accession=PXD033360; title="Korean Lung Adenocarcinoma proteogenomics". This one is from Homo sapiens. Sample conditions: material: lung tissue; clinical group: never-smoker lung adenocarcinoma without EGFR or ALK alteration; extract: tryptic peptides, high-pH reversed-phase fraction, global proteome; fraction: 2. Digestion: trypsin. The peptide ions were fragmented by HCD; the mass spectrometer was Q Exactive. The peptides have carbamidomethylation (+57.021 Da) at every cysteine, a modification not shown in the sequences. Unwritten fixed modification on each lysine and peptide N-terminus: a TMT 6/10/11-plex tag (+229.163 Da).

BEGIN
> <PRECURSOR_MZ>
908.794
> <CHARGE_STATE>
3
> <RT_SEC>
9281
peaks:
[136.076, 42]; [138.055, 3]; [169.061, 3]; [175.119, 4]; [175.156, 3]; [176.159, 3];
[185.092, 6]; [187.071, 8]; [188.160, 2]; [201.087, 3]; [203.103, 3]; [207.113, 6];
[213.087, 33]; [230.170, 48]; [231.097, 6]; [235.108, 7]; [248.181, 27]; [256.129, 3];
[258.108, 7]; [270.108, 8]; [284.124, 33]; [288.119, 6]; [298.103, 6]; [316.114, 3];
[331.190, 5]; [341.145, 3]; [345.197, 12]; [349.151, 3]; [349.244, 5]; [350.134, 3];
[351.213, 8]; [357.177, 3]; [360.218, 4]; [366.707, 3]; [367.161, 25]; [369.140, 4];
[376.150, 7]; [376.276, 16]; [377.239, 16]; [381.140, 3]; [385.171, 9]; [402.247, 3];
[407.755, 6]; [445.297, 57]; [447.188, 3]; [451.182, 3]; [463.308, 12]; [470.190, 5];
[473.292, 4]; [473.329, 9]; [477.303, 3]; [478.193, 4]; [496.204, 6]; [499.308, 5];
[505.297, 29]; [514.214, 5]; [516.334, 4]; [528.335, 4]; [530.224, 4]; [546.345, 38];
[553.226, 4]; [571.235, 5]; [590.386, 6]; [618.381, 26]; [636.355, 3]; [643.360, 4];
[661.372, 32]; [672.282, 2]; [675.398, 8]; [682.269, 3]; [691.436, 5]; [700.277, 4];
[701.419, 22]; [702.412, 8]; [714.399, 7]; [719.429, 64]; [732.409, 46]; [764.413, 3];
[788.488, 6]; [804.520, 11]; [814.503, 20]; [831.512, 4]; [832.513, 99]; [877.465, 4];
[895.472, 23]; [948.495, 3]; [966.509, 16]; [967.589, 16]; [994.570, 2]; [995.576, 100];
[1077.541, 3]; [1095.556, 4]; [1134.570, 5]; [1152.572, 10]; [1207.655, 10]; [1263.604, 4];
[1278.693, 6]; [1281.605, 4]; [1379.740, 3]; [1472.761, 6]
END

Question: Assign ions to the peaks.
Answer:
y1 +K	376.276
y2 +S	463.308
b1 +F	377.239
b2 +Q	505.297
b3 +L	618.381
b4 +T	719.429
b5 +L	832.513
b6 +Y	995.576
b8 +PD	1207.655
b9 +A	1278.693
b10 +T	1379.740
y2-H2O	445.297
y3-CH4SO	546.345
y4-CH4SO	661.372
y5-CH4SO	732.409
y6-CH4SO	895.472
y7-CH4SO	966.509
y8-CH4SO	1095.556
y9-CH4SO	1152.572
b4-H2O	701.419
b5-H2O	814.503
a1	349.244
a2	477.303
a3	590.386
a4	691.436
a5	804.520
int. PD-CO	185.092
int. DA	187.071
int. EA	201.087
int. TE-CO	203.103
int. AY-CO	207.113
int. PD	213.087
int. TE	231.097
int. AY	235.108
int. GEA	258.108
int. DAT-H2O	270.108
int. PDA	284.124
int. DAT	288.119
int. EGE-H2O	298.103
int. EGE	316.114
int. YAD	350.134
int. YPD	376.150
int. PDAT	385.171
int. YPDA	447.188
int. PDATE	514.214
int. PDATEG	571.235
immonium Y	136.076
intact tag	230.170

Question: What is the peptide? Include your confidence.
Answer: FQLTLYPDATEGEAYADM[Oxidation]SK
Est. probability: 90%
Alternative assignments: none found

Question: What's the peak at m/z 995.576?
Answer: The peak at m/z 995.576 comes from b6, that is, the first 6 residues (FQLTLY), charge 1+.

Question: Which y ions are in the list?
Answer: y1 and y2.

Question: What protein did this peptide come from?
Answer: Intermembrane lipid transfer protein VPS13C (VPS13C, Q709C8), residues 1672 to 1691.